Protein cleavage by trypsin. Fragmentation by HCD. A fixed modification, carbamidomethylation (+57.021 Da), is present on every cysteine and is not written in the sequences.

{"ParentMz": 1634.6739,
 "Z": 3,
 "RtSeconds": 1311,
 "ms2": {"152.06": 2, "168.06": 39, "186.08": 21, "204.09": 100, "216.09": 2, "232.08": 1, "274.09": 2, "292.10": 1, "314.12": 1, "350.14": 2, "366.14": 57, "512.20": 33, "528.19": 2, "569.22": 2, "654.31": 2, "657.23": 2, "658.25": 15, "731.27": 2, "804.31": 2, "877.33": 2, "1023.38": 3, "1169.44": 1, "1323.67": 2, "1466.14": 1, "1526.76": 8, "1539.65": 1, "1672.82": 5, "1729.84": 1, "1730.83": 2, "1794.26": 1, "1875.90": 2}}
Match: unidentified